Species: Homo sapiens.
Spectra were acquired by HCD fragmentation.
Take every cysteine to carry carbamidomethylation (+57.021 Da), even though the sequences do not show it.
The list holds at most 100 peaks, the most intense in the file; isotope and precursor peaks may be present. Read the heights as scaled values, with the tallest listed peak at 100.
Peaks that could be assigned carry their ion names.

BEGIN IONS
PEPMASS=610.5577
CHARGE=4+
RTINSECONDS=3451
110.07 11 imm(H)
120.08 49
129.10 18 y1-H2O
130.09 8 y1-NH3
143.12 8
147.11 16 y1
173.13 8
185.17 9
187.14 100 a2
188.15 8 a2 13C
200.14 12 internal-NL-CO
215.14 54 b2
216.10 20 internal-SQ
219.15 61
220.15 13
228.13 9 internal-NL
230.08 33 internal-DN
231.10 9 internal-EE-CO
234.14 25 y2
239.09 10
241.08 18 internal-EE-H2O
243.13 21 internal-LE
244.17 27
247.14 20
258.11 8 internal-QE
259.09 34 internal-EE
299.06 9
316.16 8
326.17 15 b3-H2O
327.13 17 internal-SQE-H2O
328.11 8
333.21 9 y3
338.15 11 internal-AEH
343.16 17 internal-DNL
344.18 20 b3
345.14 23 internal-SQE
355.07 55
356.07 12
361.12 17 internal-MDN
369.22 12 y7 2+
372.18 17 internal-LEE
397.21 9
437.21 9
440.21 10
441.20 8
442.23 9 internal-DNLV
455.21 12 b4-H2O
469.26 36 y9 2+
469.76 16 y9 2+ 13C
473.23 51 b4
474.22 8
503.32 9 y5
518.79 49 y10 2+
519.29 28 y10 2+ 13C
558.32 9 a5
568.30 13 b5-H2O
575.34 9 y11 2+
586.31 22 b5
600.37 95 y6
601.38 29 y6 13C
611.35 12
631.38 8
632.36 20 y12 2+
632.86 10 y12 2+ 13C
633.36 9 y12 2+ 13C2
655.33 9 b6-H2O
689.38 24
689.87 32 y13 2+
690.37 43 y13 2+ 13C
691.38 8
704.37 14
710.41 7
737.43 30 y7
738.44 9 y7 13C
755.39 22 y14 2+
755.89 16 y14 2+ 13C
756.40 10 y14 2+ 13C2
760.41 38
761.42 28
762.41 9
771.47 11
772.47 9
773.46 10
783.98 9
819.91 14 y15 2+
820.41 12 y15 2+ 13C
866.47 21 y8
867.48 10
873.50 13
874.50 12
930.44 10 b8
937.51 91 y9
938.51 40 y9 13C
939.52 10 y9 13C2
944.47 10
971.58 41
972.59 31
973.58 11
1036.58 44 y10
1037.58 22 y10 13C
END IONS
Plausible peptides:
  TLEEISQEMDNLVAEHPGLVSK (0.99)
Modifications: none | Formula: C104H171N27O38S | Calculated mass: 2438.1999 Da | Share of listed intensity explained: 68% | Taxon: Homo sapiens | Precursor neutral mass: 2438.202 Da | Order not fixed by the main ion series: T1-L2, S6-Q7, G18-L19